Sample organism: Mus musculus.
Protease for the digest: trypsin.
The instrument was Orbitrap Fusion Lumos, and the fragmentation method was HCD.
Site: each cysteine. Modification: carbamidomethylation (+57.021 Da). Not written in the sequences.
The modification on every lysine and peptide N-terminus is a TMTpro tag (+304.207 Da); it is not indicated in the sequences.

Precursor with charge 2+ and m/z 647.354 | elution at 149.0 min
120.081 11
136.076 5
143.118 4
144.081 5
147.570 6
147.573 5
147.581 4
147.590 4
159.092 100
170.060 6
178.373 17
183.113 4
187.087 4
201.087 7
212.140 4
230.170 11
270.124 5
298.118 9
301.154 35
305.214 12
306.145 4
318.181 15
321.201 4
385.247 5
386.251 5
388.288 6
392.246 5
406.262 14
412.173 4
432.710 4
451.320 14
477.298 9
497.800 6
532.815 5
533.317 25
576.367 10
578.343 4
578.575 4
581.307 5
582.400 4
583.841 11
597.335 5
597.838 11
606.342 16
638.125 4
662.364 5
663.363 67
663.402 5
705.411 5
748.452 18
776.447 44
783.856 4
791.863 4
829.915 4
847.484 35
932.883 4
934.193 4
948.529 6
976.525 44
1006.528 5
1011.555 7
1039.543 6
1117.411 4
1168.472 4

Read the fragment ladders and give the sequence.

The precursor's neutral mass is 1292.693 Da, given m/z 647.354 and charge 2+.

b series, N-terminal residue first, counted from a proton (1.007):
b1 406.262: +405.255 = T with the terminal +304.21
b2 477.298: +71.036 = A
b3 606.342: +129.044 = E
b4 663.363: +57.021 = G
b5 776.447: +113.084 = L/I
b6 847.484: +71.037 = A
b7 976.525: +129.041 = E
Going from the last b ion to the whole peptide (MH+ minus water): 299.17 = possibly L/I + W

Combined: TAEGLAE[299.17 Da]. These steps give only the mass of each gap. Each L may be isoleucine.

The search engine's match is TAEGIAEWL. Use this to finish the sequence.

299.17 = WL (calculated 299.163)
Calculated mass 1292.694 Da; observed 1292.693 Da.

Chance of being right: 99%
What each peak is: {"imm. W": 159.092, "b4": 663.363, "b5": 776.447, "b7": 976.525, "b6": 847.484, "a5": 748.452, "b3": 606.342, "y2": 318.181, "b1": 406.262, "tag ion": 305.214, "b2": 477.298, "internal AE": 201.087, "a7": 948.529, "a3": 578.343}